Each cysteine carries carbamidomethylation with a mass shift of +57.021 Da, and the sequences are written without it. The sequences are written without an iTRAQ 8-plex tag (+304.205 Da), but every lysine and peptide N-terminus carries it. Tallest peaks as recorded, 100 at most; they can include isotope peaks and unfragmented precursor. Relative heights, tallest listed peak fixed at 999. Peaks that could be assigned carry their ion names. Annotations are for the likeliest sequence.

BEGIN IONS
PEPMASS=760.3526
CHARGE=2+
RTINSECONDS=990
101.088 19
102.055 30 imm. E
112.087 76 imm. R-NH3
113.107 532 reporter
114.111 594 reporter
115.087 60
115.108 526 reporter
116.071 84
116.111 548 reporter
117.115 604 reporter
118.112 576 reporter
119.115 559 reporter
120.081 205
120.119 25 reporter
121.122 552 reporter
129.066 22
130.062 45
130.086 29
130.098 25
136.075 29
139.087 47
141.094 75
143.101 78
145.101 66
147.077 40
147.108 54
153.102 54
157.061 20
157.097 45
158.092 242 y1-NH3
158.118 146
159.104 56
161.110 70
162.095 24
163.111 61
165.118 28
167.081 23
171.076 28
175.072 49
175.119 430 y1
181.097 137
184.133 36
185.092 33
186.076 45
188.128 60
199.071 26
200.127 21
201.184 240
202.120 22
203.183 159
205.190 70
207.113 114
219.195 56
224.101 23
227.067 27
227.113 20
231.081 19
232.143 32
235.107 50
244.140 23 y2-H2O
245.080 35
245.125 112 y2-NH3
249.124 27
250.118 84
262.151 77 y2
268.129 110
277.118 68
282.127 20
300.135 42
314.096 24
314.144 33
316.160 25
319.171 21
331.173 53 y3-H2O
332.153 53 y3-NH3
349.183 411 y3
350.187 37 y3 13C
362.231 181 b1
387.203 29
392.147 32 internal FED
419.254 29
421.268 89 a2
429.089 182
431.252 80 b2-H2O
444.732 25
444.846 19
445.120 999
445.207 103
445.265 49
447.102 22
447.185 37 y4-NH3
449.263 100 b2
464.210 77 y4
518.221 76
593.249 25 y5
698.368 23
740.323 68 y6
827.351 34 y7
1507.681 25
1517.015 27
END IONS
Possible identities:
1. GSPM[+15.9949]SFEDSSR, probability 99%
PTMs: oxidation on M4; Chemical formula: C55[13C]7H98N17[15N]O24S; Precursor error: -1.4 ppm; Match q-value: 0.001; Measured neutral mass: 1518.691 Da; Order not shown by the fragments: P3-M4

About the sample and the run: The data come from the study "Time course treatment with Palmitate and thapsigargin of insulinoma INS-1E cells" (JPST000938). The origin of the sample is Rattus rattus. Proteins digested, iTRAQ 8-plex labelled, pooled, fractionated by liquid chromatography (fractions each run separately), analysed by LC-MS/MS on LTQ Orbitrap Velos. Sample conditions: material: INS-1E insulinoma cells; strain: INS-1E. enzyme=trypsin. Fragment spectra were generated by HCD and measured on LTQ Orbitrap Velos.